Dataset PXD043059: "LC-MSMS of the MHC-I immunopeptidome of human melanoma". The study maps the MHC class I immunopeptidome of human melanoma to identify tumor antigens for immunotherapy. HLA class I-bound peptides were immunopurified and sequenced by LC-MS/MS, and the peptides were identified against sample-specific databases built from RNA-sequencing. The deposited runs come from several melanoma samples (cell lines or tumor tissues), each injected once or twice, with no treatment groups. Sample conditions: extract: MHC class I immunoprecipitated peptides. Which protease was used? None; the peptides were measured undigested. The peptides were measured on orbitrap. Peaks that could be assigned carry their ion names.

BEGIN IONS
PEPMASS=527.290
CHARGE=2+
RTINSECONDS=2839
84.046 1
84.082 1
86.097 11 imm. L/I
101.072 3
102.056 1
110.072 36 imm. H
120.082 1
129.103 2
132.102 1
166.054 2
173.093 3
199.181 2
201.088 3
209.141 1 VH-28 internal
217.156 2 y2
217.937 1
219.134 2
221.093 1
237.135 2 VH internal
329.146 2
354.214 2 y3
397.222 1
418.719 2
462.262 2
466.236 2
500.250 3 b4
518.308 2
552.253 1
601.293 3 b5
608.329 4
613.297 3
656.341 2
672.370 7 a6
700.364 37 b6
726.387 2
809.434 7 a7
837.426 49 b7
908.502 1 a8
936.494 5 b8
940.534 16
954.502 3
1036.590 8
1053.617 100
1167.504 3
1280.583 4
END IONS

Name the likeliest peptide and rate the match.
RLDDTVHVV
Posterior probability: 0.99

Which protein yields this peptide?
Probable ATP-dependent RNA helicase DDX6 (DDX6, P26196), residues 211 to 219.

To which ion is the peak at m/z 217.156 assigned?
m/z 217.156 = y2; the last 2 residues (VV), charge 1+.